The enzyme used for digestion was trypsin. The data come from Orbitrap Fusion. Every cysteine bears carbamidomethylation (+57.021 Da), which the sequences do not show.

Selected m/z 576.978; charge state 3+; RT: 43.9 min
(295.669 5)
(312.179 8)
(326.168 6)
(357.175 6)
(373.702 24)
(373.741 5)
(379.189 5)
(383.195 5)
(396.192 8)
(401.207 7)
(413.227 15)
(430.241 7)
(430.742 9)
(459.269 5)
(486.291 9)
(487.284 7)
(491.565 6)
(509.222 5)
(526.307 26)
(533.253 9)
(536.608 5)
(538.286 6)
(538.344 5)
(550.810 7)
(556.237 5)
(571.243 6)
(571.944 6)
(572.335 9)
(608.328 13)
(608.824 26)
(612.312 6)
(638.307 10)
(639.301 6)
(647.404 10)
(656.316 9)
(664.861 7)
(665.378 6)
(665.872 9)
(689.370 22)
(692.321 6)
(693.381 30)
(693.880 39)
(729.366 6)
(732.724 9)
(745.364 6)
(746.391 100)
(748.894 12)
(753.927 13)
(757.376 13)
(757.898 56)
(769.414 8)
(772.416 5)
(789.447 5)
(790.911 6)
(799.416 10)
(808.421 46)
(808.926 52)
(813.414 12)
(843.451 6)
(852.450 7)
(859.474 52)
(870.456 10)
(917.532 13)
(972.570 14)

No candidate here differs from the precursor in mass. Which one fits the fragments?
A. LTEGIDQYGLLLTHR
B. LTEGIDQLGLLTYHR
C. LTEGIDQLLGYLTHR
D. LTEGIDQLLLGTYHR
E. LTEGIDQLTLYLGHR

Final answer: C, LTEGIDQLLGYLTHR. Matching b and y ions: 12 for A, 14 for B, 18 for C, 15 for D and 13 for E.

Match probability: 0.99
Explained peaks: 312.179 = y2, 326.168 = b3-H2O, 357.175 = internal IDQ, 373.702 = y6++, 383.195 = b4-H2O, 396.192 = y3-NH3, 401.207 = b4, 413.227 = y3, 430.241 = y7++, 526.307 = y4, 550.810 = y9++, 608.328 = y10++, 664.861 = y11++, 689.370 = y5, 693.381 = y12++, 693.880 = y12++ iso1, 729.366 = y6-NH3, 746.391 = y6, 748.894 = y13-H2O++, 757.376 = b7, 757.898 = y13++, 769.414 = b14-NH3++, 799.416 = y14-H2O++, 808.421 = y14++, 808.926 = y14++ iso1, 852.450 = b8-H2O, 859.474 = y7, 870.456 = b8, 972.570 = y8